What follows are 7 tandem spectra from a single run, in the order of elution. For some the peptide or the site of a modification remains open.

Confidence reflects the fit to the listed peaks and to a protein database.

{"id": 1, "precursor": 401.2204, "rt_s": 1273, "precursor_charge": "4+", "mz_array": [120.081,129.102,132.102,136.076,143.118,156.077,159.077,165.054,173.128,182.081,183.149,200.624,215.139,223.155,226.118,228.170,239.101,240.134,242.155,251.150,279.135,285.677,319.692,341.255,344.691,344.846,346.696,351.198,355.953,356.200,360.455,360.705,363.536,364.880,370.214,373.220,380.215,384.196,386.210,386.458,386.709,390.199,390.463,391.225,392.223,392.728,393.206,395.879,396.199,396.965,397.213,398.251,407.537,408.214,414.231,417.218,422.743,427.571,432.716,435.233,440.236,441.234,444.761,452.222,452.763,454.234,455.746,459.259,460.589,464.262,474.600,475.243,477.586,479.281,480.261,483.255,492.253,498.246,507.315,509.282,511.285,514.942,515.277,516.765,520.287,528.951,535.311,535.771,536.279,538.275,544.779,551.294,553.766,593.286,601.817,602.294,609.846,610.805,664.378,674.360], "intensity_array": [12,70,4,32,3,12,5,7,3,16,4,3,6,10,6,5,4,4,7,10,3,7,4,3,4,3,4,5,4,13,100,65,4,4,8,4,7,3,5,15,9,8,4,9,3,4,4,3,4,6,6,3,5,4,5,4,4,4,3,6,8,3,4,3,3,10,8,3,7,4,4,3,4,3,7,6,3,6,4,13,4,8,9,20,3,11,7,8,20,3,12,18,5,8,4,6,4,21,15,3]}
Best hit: RSRGIPNERPTRY (high)
Matched peaks:
m/z 136.076: imm Y
m/z 182.081: y1
m/z 200.624: b3(2+)
m/z 285.677: b5(2+)
m/z 344.846: y8(3+)
m/z 346.696: y5(2+)
m/z 356.200: b9(3+)
m/z 391.225: b7(2+)
m/z 396.965: precursor-NH3(4+)
m/z 397.213: precursor-NH3(4+) 13C
m/z 440.236: b4-NH3
m/z 455.746: b8(2+)
m/z 516.765: y8(2+)
m/z 536.279: y4
m/z 601.817: y10(2+)

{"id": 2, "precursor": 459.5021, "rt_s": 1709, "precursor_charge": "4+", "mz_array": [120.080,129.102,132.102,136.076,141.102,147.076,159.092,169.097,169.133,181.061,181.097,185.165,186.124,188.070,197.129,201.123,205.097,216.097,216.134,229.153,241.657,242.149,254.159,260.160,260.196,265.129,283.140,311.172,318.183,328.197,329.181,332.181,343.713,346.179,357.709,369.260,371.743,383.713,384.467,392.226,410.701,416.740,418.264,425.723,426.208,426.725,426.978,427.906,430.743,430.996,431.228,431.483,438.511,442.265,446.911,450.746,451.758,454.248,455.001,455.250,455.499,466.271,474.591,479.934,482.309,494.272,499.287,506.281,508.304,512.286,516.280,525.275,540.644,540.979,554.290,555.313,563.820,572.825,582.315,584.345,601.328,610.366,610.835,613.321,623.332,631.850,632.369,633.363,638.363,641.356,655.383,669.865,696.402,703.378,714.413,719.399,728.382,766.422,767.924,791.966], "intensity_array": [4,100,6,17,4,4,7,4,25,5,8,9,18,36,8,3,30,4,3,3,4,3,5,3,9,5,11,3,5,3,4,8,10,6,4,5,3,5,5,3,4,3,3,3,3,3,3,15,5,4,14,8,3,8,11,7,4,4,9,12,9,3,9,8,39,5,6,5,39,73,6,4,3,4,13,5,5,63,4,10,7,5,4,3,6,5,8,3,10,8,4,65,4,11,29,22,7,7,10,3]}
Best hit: N(+0.98)GKPVGHEGGLRGSSRLL (fairly high)
Matched peaks:
m/z 132.102: y1
m/z 283.140: b3-H2O
m/z 346.179: b7(2+)
m/z 384.467: y15(4+)
m/z 410.701: b8(2+)
m/z 427.906: y12(3+)
m/z 430.743: y17(4+)
m/z 430.996: y17(4+) 13C
m/z 446.911: y13(3+)
m/z 455.001: precursor-H2O(4+)
m/z 455.250: precursor-NH3(4+)
m/z 455.499: precursor-NH3(4+) 13C
m/z 479.934: y14(3+)
m/z 508.304: y10(2+)
m/z 512.286: y15(3+)
m/z 554.290: b6
m/z 563.820: y11-H2O(2+)
m/z 572.825: y11(2+)
m/z 632.369: y6
m/z 641.356: y12(2+)
m/z 669.865: y13(2+)
m/z 719.399: y14(2+)
m/z 767.924: y15(2+)

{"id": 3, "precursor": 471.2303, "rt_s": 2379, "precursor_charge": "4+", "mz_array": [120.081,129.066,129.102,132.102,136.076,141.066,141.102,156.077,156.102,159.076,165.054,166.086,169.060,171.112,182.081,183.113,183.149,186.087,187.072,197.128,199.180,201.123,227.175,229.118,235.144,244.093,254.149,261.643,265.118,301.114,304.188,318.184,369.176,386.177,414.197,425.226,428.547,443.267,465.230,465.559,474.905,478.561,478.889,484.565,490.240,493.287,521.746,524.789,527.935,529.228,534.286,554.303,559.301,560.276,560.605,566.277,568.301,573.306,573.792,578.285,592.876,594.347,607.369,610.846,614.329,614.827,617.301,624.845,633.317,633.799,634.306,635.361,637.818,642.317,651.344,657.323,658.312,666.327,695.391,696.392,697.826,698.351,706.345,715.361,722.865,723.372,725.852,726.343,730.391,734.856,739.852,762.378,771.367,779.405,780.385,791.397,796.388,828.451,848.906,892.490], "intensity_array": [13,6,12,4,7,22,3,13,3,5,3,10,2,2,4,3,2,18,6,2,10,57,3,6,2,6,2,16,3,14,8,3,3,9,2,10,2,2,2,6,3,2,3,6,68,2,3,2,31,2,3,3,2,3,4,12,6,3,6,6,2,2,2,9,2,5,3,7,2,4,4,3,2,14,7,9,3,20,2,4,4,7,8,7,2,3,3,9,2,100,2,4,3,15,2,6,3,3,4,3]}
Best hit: GGADIGQQIRDLERGC(+57.02)H (high)
Matched peaks:
m/z 129.066: internal GA
m/z 156.077: y1
m/z 159.076: internal AD-CO
m/z 171.112: internal IG
m/z 186.087: b3
m/z 187.072: internal AD
m/z 201.123: internal DI-CO
m/z 229.118: internal DI
m/z 244.093: internal GAD
m/z 265.118: y4(2+)
m/z 301.114: b4
m/z 386.177: y6(2+)
m/z 414.197: b5
m/z 428.547: y10(3+)
m/z 490.240: y12(3+)
m/z 521.746: y8(2+)
m/z 527.935: y13(3+)
m/z 529.228: y4
m/z 566.277: y14(3+)
m/z 578.285: y9(2+)
m/z 633.317: y10-H2O(2+)
m/z 633.799: y10-NH3(2+)
m/z 634.306: y10-NH3(2+) 13C
m/z 642.317: y10(2+)
m/z 697.826: y11-NH3(2+)
m/z 706.345: y11(2+)
m/z 725.852: y12-H2O(2+)
m/z 726.343: y12-NH3(2+)
m/z 734.856: y12(2+)
m/z 791.397: y13(2+)
m/z 848.906: y14(2+)

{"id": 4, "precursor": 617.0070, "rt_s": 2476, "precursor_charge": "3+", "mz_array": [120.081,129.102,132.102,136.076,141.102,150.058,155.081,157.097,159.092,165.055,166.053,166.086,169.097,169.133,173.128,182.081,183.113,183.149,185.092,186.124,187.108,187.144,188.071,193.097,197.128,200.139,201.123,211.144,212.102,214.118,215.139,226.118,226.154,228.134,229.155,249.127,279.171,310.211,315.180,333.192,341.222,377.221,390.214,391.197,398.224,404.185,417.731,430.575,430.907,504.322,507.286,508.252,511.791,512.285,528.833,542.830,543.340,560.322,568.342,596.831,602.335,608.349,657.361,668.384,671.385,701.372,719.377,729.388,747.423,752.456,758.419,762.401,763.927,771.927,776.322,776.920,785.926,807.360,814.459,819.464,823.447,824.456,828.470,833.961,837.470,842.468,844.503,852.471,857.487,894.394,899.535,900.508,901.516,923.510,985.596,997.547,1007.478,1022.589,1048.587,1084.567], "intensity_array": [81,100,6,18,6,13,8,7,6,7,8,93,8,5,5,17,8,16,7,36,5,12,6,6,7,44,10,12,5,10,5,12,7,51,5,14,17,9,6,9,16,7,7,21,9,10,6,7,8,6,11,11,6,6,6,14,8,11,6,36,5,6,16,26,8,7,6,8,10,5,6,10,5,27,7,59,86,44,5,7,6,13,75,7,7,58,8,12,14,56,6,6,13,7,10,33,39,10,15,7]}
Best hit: VGGR(+14.02)GLGGPSPSRPPPSLF (medium)
Matched peaks:
m/z 120.081: imm F
m/z 129.102: a2
m/z 155.081: internal GP
m/z 157.097: b2
m/z 166.086: y1
m/z 173.128: internal SL-CO
m/z 183.113: internal SL-H2O
m/z 185.092: internal PS
m/z 186.124: a3
m/z 201.123: internal SL
m/z 212.102: internal GGP
m/z 214.118: b3
m/z 228.134: internal GLG
m/z 279.171: y2
m/z 417.731: b10-H2O(2+)
m/z 596.831: b13(2+)
m/z 657.361: y6
m/z 668.384: b8
m/z 747.423: b9-H2O
m/z 776.920: b17-H2O(2+)
m/z 785.926: b17(2+)
m/z 833.961: b18-NH3(2+)
m/z 842.468: b18(2+)
m/z 852.471: b10
m/z 997.547: y9

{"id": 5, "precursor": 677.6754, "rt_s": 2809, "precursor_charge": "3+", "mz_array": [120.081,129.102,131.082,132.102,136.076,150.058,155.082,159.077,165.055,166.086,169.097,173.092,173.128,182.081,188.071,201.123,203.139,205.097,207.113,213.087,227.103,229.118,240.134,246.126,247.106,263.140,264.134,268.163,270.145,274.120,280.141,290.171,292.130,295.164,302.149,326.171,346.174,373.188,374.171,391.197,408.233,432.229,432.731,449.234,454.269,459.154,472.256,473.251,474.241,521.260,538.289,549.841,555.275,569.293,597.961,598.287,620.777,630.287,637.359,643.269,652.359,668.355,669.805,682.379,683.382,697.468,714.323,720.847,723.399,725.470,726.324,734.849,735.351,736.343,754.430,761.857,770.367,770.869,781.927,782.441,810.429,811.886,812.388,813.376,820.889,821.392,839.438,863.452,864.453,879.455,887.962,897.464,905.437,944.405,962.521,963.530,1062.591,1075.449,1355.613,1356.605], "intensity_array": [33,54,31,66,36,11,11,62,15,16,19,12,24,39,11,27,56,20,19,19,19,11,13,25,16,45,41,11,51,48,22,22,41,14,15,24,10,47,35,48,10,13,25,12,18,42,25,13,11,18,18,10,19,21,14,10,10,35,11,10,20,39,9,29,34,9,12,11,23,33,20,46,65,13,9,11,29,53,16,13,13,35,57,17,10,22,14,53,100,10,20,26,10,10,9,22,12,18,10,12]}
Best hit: AAHKIMASSPDMDLATVSAL via the M+2 peak (high)
Matched peaks:
m/z 132.102: y1
m/z 203.139: y2
m/z 280.141: b3
m/z 290.171: y3
m/z 408.233: b4
m/z 449.234: b9(2+)
m/z 459.154: internal PDMD
m/z 555.275: b11(2+)
m/z 652.359: b6
m/z 723.399: b7
m/z 734.849: b14(2+)
m/z 735.351: b14(2+) 13C
m/z 761.857: b15-NH3(2+)
m/z 770.367: b15(2+)
m/z 770.869: b15(2+) 13C
m/z 810.429: b8
m/z 811.886: b16-H2O(2+)
m/z 812.388: b16-H2O(2+) 13C
m/z 820.889: b16(2+)
m/z 821.392: b16(2+) 13C
m/z 879.455: b9-H2O
m/z 897.464: b9
m/z 905.437: b18-NH3(2+)
m/z 1355.613: b13
m/z 1356.605: b13 13C

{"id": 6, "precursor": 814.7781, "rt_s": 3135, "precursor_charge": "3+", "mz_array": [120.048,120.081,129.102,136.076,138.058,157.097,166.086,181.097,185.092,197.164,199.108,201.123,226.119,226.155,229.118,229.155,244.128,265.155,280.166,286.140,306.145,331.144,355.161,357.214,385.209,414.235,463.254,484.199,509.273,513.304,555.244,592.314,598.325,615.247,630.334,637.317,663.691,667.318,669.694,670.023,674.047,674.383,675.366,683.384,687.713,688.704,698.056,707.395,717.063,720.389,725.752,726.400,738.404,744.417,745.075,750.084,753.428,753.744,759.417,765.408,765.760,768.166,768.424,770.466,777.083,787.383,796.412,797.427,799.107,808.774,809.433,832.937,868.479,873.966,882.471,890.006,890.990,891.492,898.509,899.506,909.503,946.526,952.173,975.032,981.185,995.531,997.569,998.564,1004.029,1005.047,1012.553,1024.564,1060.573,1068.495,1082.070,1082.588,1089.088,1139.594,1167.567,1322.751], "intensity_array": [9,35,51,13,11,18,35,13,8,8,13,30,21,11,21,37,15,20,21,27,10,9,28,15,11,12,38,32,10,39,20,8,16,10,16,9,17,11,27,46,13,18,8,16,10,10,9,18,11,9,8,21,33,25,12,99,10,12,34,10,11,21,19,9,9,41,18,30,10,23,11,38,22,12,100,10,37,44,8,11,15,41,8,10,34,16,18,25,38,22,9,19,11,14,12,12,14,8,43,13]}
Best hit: LDNGPKTINQIRQDAVKDLGVF via the M+1 peak (fairly high)
Matched peaks:
m/z 120.081: imm F
m/z 166.086: y1
m/z 201.123: a2
m/z 229.118: b2
m/z 265.155: y2
m/z 286.140: internal DAV
m/z 357.214: internal KDL
m/z 385.209: internal DLGV
m/z 414.235: internal DAVK
m/z 738.404: y20(3+)
m/z 797.427: b14(2+)
m/z 808.774: precursor-NH3(3+)
m/z 832.937: b15(2+)
m/z 873.966: b16-NH3(2+)
m/z 882.471: b16(2+)
m/z 946.526: b17(2+)
m/z 995.531: b18-NH3(2+)
m/z 1004.029: b18(2+)
m/z 1012.553: y18-H2O(2+)
m/z 1060.573: b19(2+)
m/z 1089.088: b20(2+)

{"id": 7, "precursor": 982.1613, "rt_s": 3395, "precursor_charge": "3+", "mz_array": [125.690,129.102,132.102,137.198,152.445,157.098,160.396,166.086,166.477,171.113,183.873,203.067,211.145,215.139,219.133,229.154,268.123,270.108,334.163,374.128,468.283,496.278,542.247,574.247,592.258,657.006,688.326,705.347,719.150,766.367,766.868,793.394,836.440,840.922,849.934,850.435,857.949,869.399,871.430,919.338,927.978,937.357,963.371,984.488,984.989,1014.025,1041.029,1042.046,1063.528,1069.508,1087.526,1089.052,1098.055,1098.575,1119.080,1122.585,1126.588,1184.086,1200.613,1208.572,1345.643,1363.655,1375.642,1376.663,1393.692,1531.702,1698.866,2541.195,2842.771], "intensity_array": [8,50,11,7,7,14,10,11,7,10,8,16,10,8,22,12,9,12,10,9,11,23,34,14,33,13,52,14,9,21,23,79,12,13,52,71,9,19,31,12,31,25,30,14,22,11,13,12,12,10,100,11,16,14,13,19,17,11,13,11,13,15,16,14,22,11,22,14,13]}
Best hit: GVPTVEDPHRMGSPAPLLPGDLLGGGSDSI via the M+3 peak (fairly high)
Matched peaks:
m/z 129.102: a2
m/z 132.102: y1
m/z 157.098: b2
m/z 219.133: y2
m/z 270.108: internal PGD
m/z 334.163: y3
m/z 496.278: internal PGDLL
m/z 542.247: internal PTVED
m/z 574.247: y7-H2O
m/z 592.258: y7
m/z 705.347: y8
m/z 766.367: b15(2+)
m/z 766.868: b15(2+) 13C
m/z 871.430: b17(2+)
m/z 927.978: b18(2+)
m/z 1069.508: y12-H2O
m/z 1087.526: y12
m/z 1119.080: b22(2+)
m/z 1122.585: y23(2+)
m/z 1200.613: y13
m/z 1345.643: b13-H2O
m/z 1363.655: b13
m/z 1531.702: b15

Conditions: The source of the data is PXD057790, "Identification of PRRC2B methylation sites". Sampled organism(s): Homo sapiens. The study asks whether arginines in the RG-rich regions of the human RNA-binding protein PRRC2B are methylated. HA-tagged PRRC2B was immunoprecipitated from transfected HEK 293T cells, digested with chymotrypsin and analysed by LC-MS/MS to map methylated arginines. Experimental condition: strain: HEK 293T; extract: chymotrypsin digest. The peptides come from proteins digested with chymotrypsin. The instrument in this experiment was Q Exactive; ions were fragmented by HCD.